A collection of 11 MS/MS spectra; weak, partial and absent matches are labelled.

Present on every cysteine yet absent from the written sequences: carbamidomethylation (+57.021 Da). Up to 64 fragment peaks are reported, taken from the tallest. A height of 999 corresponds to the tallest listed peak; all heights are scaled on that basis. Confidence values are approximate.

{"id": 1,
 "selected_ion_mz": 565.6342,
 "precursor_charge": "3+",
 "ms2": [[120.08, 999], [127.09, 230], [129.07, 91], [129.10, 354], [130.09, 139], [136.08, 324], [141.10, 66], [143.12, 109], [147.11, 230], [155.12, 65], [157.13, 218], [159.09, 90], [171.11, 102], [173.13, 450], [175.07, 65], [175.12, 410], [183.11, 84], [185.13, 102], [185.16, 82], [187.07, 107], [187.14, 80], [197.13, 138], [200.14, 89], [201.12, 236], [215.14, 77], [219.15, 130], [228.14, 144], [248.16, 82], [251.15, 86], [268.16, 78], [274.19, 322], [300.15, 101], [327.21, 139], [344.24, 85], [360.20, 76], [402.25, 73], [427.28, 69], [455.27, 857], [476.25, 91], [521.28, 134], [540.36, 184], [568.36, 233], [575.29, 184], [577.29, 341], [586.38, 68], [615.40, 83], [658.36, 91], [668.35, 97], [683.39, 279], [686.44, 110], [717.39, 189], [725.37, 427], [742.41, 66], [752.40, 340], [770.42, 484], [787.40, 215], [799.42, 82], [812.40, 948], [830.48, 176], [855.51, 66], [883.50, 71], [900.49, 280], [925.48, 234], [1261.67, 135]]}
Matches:
1. RAVQIN(+0.98)SLSGFCLTK, firm, 99%
Chemical formula: C73H123N21O23S
Calculated mass: 1693.8821 Da
Fragment ions:
y1 147.11
y2 248.16
y4 521.28
y5 668.35
y6 725.37
y7 812.40
y8 925.48
b3 327.21
b4 455.27
b4²⁺ 228.14
b5 568.36
b6 683.39
b7 770.42
b8 883.50
y1-H2O 129.10
y1-NH3 130.09
b7-H2O 752.40
a4 427.28
a5 540.36
a8 855.51
internal AV-CO 143.12
internal AV 171.11
internal SL-CO 173.13
internal SL-H2O 183.11
internal LT-CO 187.14
internal LT-H2O 197.13
internal SL 201.12
internal LT 215.14
imm F 120.08

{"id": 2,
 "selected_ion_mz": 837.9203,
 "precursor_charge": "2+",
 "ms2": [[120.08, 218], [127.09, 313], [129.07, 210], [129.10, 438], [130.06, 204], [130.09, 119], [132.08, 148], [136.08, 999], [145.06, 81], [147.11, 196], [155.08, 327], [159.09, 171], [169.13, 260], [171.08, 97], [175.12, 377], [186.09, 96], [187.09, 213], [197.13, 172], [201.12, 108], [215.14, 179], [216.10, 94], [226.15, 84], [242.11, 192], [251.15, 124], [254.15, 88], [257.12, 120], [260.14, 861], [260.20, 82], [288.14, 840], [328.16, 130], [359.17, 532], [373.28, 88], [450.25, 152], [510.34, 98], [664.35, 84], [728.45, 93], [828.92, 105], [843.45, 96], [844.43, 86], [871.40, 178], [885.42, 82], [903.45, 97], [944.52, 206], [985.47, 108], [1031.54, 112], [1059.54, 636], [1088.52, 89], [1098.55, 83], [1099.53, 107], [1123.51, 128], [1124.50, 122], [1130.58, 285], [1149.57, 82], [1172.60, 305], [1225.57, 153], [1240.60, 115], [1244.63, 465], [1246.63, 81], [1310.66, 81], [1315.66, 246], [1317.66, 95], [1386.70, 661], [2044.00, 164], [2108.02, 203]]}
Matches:
1. TWAANADTDFAHLIK via the M+1 peak, firm, 99%
Chemical formula: C76H112N20O23
Calculated mass: 1672.8209 Da
Fragment ions:
y1 147.11
y2 260.20
y3 373.28
y4 510.34
y6 728.45
y8 944.52
y10 1130.58
y11 1244.63
y12 1315.66
y13 1386.70
b2 288.14
b3 359.17
y1-H2O 129.10
y1-NH3 130.09
a2 260.14
internal AN 186.09
internal HL 251.15
internal AAN 257.12
internal AANA 328.16
imm F 120.08
imm W 159.09

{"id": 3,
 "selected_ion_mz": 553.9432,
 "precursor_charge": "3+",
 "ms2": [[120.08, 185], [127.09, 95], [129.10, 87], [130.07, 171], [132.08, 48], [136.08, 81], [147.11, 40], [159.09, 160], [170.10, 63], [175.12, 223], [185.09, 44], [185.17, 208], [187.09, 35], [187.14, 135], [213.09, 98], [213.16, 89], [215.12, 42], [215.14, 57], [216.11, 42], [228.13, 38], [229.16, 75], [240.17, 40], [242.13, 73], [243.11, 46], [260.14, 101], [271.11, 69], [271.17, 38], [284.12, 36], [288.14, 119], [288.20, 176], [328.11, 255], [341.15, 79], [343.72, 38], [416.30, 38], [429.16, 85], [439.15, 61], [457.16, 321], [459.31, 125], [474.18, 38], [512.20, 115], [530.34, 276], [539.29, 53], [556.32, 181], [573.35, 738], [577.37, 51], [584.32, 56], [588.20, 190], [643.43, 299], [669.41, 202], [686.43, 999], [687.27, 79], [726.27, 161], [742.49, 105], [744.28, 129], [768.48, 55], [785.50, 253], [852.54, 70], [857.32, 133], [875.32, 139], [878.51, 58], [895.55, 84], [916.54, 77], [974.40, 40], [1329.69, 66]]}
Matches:
1. WTPDDEMVLNK(+43.01)LR, good, 90%
Chemical formula: C72H114N20O23S
Calculated mass: 1658.8086 Da
Fragment ions:
y1 175.12
y2 288.20
y3 459.31
y4 573.35
y5 686.43
y5²⁺ 343.72
y6 785.50
y7 916.54
b2 288.14
b6 744.28
b7 875.32
b8 974.40
y2-NH3 271.17
y4-NH3 556.32
y5-NH3 669.41
y6-NH3 768.48
b6-H2O 726.27
b7-H2O 857.32
a2 260.14
internal PD-CO 185.09
internal VL-CO 185.17
internal PD 213.09
internal VL 213.16
internal LN 228.13
internal PDD 328.11
internal TPDD 429.16
internal PDDE 457.16
internal PDDEM 588.20
internal PDDEMV 687.27
imm W 159.09

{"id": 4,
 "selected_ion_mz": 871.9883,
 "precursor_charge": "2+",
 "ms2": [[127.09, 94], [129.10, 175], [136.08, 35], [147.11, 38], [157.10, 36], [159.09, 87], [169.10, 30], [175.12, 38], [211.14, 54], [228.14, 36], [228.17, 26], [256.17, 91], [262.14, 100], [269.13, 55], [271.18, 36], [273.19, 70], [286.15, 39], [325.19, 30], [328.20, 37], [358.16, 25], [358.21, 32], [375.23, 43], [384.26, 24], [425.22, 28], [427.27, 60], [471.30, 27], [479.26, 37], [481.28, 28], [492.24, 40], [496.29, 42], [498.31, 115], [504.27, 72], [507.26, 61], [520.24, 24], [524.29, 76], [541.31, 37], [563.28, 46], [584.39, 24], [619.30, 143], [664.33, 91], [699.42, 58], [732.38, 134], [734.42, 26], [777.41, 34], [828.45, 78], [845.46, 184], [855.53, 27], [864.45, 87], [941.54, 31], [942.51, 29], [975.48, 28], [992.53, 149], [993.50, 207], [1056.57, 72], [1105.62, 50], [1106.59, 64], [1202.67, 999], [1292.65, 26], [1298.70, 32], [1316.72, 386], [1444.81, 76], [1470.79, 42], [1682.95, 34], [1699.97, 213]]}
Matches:
1. VGVK(+43.01)NPLFLLDEIDK, good, 90%
Chemical formula: C80H131N19O24
Calculated mass: 1741.9614 Da
Fragment ions:
y1 147.11
y2 262.14
y3 375.23
y4 504.27
y5 619.30
y6 732.38
y7 845.46
y8 992.53
y9 1105.62
y10 1202.67
y11 1316.72
b2 157.10
b3 256.17
b4 427.27
b5 541.31
y11-H2O 1298.70
y12-NH3 1470.79
b5-NH3 524.29
b7-NH3 734.42
a2 129.10
a3 228.17
internal PL 211.14
internal VK(+43.01) 271.18
internal K(+43.01)N 286.15
internal NPL 325.19
internal GVK(+43.01) 328.20
internal LDE 358.16
internal PLF 358.21
internal K(+43.01)NPL 496.29

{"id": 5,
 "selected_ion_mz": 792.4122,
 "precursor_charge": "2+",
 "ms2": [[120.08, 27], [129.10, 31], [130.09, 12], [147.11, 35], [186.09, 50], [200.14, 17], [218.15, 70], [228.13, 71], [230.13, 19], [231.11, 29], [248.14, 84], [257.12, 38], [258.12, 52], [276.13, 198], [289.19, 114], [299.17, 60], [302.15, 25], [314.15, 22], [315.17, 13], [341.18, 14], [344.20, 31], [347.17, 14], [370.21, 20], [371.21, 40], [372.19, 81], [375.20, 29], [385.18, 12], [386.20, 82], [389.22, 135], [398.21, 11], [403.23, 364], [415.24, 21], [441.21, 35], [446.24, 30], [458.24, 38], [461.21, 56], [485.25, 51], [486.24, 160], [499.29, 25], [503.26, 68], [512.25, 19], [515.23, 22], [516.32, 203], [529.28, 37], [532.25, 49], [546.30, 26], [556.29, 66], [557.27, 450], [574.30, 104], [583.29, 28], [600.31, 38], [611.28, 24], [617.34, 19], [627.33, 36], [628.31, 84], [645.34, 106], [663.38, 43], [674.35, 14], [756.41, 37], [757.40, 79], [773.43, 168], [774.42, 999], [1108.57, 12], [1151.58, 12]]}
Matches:
1. FATLSFDVQK(+43.01)TQR, speculative, 30%
2. SNDILRQASAYFAK, speculative, 5%
Another sequence also explains some of the peaks.
Fragment ions, taking the likeliest candidate:
y9 1151.58
y11-H2O²⁺ 674.35
b3-H2O 302.15
b4-H2O 415.24
imm F 120.08

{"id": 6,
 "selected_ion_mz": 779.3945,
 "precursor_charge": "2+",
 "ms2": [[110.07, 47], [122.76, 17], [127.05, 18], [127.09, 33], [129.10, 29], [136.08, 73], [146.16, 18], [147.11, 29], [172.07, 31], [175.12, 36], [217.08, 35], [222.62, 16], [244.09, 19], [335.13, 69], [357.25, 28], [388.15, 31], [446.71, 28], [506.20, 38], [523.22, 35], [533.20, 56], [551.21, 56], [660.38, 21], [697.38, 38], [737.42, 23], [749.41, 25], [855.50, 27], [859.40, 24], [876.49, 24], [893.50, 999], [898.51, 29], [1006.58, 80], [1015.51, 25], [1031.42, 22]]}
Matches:
1. SENGYIPVSGHLQR via the M+1 peak, good, 90%
Chemical formula: C67H105N21O22
Calculated mass: 1555.7743 Da
Fragment ions:
y1 175.12
y6 697.38
y8 893.50
y9 1006.58
b2 217.08
b4 388.15
b5 551.21
b5-H2O 533.20
a5 523.22
internal NG 172.07
internal EN 244.09
internal NGY 335.13
imm H 110.07
imm Y 136.08

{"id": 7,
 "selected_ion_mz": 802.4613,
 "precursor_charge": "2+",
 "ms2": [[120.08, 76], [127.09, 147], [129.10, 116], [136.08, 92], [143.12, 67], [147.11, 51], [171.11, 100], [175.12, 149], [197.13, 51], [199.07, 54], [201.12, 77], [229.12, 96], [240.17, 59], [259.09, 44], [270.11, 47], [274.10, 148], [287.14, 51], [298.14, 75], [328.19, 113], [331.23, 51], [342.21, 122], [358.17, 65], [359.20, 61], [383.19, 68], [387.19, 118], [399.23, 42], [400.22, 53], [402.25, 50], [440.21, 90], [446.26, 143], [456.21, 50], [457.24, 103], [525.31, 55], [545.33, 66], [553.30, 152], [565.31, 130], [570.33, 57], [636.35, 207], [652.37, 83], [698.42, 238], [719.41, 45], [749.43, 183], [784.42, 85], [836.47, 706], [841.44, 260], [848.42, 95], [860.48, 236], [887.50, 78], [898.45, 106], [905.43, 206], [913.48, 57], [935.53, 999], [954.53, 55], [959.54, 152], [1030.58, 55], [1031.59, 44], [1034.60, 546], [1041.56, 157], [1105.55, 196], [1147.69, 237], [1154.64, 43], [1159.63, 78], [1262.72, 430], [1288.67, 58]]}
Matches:
1. VAK(+43.01)DLVVSLAYQVR, good, 90%
Chemical formula: C72H122N20O21
Calculated mass: 1602.9093 Da
Fragment ions:
y1 175.12
y3 402.25
y4 565.31
y5 636.35
y6 749.43
y7 836.47
y8 935.53
y9 1034.60
y10 1147.69
y11 1262.72
b2 171.11
b3 342.21
b4 457.24
b5 570.33
b4-NH3 440.21
b5-NH3 553.30
b6-NH3 652.37
a2 143.12
internal SL 201.12
internal DL 229.12
internal K(+43.01)D 287.14
internal DLV 328.19
internal AK(+43.01)D 358.17
internal K(+43.01)DL 400.22
imm Y 136.08

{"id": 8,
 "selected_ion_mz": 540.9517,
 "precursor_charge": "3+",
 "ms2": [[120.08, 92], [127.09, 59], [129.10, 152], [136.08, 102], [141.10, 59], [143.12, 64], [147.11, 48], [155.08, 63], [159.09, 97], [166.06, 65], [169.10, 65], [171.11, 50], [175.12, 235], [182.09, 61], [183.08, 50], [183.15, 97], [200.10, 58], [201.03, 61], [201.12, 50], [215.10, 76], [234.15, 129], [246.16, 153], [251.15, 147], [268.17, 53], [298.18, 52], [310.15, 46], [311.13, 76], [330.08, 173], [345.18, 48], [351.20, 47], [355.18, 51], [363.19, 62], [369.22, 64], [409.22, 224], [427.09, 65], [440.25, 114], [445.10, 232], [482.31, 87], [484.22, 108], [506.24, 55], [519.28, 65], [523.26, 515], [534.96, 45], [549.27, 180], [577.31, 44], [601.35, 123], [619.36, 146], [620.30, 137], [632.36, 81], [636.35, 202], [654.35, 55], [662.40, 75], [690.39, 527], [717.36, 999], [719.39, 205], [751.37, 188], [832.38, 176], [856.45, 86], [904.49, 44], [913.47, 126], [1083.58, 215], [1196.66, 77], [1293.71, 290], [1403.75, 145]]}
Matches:
1. IHPLSAAVDPAWESK, firm, 99%
Chemical formula: C74H113N19O22
Calculated mass: 1619.8308 Da
Cleavage: one end was not made by the enzyme
Fragment ions:
y1 147.11
y2 234.15
y3 363.19
y4 549.27
y6 717.36
y7 832.38
b2 251.15
b6 619.36
b7 690.39
b9 904.49
y1-H2O 129.10
y3-H2O 345.18
b6-H2O 601.35
a7 662.40
internal PLS 298.18
internal PAW 355.18
internal PLSA 369.22
internal PLSAA 440.25
internal PAWE 484.22
imm W 159.09

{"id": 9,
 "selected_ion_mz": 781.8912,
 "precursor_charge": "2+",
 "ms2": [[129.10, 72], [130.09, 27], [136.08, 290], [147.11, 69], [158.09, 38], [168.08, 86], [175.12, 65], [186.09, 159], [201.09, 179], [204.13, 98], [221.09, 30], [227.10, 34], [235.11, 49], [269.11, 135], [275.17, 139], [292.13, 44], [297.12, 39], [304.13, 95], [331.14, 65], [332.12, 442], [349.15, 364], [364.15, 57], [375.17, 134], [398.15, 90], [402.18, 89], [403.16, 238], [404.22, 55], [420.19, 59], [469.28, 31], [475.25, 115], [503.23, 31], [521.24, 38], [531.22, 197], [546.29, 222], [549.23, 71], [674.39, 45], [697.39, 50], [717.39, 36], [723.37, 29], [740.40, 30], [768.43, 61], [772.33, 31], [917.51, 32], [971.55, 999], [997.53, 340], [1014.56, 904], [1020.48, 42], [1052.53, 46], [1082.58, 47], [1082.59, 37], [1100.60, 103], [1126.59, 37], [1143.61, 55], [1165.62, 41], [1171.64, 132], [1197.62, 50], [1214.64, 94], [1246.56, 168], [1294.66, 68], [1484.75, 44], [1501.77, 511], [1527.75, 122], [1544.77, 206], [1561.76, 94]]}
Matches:
1. QGYAEPSLK(+43.01)AAEAGK, good, 90%
Chemical formula: C67H107N19O24
Calculated mass: 1561.7736 Da
Fragment ions:
y1 147.11
y2 204.13
y3 275.17
y4 404.22
y5 475.25
y6 546.29
y7 717.39
y9 917.51
y10 1014.56
y11 1143.61
y12 1214.64
b2 186.09
b3 349.15
b4 420.19
b5 549.23
y1-H2O 129.10
y1-NH3 130.09
y10-NH3 997.53
y11-NH3 1126.59
y12-NH3 1197.62
b2-H2O 168.08
b3-H2O 331.14
b3-NH3 332.12
b4-H2O 402.18
b4-NH3 403.16
b5-H2O 531.22
a2 158.09
a5 521.24
internal AE 201.09
internal GY 221.09
internal EP 227.10
internal YA 235.11
internal GYA 292.13
internal YAE 364.15
internal PSLK(+43.01) 469.28
imm Y 136.08

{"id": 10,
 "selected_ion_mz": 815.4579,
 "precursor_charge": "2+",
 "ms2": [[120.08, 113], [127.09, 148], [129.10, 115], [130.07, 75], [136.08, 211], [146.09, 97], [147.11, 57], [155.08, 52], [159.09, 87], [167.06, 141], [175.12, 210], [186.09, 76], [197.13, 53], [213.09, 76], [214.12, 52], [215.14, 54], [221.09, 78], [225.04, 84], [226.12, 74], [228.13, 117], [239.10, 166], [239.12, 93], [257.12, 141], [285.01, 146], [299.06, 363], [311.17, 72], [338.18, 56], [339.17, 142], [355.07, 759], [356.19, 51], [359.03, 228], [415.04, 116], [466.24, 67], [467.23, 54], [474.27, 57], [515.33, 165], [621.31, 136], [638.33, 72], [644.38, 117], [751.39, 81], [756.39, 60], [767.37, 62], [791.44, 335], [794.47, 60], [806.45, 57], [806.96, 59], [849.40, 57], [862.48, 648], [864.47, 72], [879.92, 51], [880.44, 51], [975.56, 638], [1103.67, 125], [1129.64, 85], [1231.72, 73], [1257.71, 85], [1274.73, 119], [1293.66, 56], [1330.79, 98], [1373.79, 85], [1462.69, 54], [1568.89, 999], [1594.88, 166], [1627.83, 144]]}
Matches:
1. QQVQK(+43.01)LAFELQVR, good, 90%
Chemical formula: C72H120N22O21
Calculated mass: 1628.8998 Da
Fragment ions:
y1 175.12
y4 515.33
y5 644.38
y6 791.44
y7 862.48
y8 975.56
y10 1274.73
y11 1373.79
b2 257.12
b3 356.19
y9-NH3 1129.64
y10-NH3 1257.71
b2-H2O 239.12
b3-H2O 338.18
b3-NH3 339.17
b4-H2O 466.24
b4-NH3 467.23
b5-NH3 638.33
parent-H2O²⁺ 806.45
imm F 120.08

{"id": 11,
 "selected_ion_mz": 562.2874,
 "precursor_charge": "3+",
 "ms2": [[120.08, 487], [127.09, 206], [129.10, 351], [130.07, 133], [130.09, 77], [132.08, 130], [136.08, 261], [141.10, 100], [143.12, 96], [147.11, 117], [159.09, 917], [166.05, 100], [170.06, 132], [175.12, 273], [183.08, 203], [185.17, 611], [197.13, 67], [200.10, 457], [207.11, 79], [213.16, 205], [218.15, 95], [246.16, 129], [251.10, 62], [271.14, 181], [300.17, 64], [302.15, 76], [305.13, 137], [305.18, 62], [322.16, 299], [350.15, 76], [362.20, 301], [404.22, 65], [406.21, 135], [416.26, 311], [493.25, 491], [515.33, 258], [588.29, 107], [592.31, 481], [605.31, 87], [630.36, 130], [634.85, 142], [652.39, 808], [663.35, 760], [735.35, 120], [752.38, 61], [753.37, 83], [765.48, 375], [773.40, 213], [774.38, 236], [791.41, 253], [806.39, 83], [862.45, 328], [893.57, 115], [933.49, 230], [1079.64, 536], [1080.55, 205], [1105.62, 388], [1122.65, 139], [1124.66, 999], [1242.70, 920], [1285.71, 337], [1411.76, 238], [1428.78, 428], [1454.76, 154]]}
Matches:
1. AQAYK(+43.01)FAAQAVMGSAK, good, 90%
Chemical formula: C74H117N21O22S
Calculated mass: 1683.8403 Da
Fragment ions:
y1 147.11
y2 218.15
y3 305.18
y4 362.20
y5 493.25
y6 592.31
y7 663.35
y8 791.41
y9 862.45
y10 933.49
y11 1080.55
b2 200.10
b3 271.14
b5 605.31
b6 752.38
y1-H2O 129.10
y1-NH3 130.09
y8-H2O 773.40
y8-NH3 774.38
b2-NH3 183.08
b5-NH3 588.29
b6-NH3 735.35
b7-NH3 806.39
internal AYK(+43.01) 406.21
imm F 120.08
imm Y 136.08

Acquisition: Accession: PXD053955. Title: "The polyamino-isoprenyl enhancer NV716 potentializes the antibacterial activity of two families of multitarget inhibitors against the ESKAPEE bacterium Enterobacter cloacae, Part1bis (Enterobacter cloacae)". Derived from Enterobacter cloacae. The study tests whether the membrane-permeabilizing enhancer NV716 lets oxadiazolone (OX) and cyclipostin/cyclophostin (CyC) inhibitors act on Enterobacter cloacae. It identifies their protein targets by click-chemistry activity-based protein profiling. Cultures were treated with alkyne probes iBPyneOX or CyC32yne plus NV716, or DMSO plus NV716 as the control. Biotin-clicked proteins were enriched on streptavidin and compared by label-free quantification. The digest was prepared with trypsin. Spectra were acquired on Q Exactive Plus. These are deconvoluted peaks, so an ion of higher charge, the precursor included, can appear at its 1+ m/z.